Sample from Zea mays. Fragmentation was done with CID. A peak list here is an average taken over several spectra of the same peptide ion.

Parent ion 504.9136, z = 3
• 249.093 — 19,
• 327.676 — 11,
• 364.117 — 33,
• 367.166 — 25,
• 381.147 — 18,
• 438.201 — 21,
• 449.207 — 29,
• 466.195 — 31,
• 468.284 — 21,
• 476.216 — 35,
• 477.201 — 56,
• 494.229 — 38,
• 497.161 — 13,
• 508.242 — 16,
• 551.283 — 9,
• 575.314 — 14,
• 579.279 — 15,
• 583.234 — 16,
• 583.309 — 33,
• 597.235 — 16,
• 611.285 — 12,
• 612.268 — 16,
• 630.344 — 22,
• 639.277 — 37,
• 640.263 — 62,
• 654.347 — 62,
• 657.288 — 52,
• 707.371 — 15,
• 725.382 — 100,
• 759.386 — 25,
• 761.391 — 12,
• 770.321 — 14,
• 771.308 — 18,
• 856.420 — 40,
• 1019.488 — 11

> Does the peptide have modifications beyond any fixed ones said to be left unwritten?
No modification to report.

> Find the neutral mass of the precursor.
1511.719 Da, the result of (m/z minus 1.00728) times 3.

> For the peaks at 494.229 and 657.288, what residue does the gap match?
The gap amounts to 163.059; the matching residue is tyrosine (Y) at residue mass 163.063.

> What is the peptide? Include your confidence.
* QHDIYMAADHAIK [almost certain]

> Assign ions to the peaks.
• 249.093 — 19 [b2-NH3],
• 327.676 — 11 [y6²⁺],
• 364.117 — 33 [b3-NH3],
• 367.166 — 25 [?],
• 381.147 — 18 [b3],
• 438.201 — 21 [?],
• 449.207 — 29 [?],
• 466.195 — 31 [?],
• 468.284 — 21 [y4],
• 476.216 — 35 [b4-H2O],
• 477.201 — 56 [b4-NH3],
• 494.229 — 38 [b4],
• 497.161 — 13 [?],
• 508.242 — 16 [?],
• 551.283 — 9 [?],
• 575.314 — 14 [?],
• 579.279 — 15 [?],
• 583.234 — 16 [b10-NH3²⁺],
• 583.309 — 33 [y5],
• 597.235 — 16 [?],
• 611.285 — 12 [?],
• 612.268 — 16 [?],
• 630.344 — 22 [?],
• 639.277 — 37 [b5-H2O],
• 640.263 — 62 [b5-NH3],
• 654.347 — 62 [y6],
• 657.288 — 52 [b5],
• 707.371 — 15 [y7-H2O],
• 725.382 — 100 [y7],
• 759.386 — 25 [?],
• 761.391 — 12 [?],
• 770.321 — 14 [b6-H2O],
• 771.308 — 18 [b6-NH3],
• 856.420 — 40 [y8],
• 1019.488 — 11 [y9]

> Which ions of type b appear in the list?
b3, b4 and b5.

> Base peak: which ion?
The ion y7 accounts for m/z 725.382: the last 7 residues (AADHAIK), charge 1+.